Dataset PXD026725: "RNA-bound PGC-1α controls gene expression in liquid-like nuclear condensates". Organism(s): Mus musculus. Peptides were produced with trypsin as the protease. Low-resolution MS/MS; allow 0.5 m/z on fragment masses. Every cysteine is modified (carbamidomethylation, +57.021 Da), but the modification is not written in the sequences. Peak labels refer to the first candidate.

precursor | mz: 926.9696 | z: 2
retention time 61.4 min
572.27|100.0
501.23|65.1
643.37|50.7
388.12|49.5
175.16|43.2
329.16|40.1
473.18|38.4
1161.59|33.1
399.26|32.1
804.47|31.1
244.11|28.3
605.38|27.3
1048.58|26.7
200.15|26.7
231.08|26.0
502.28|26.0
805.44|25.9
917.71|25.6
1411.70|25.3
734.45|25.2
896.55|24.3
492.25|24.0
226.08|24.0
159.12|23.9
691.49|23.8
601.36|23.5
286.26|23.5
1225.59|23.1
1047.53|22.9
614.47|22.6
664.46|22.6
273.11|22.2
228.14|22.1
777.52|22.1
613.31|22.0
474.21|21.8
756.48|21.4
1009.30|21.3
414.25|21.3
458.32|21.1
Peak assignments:
* 492.25 = y4
* 605.38 = y5 +L
* 896.55 = y7 +YQ
* 1225.59 = y10 +DTL
* 613.31 = y10++
* 1411.70 = y11 +W
* 200.15 = b2 +AK
* 329.16 = b3 +E
* 244.11 = y2-H2O
* 414.25 = a4
* 159.12 = immonium W
Top candidate: AKELWDTLYQLETDK
Certainty: firm
Modifications: none; Elemental formula: C84H129N19O28; Monoisotopic mass: 1851.9254 Da; Precursor error: -0.4 ppm; Intensity explained: 24%; Bond coverage: 7 of 14; Organism: Mus musculus; Residues the ladder does not order: A1-K2, D6-L8, Y9-Q10, E12-K15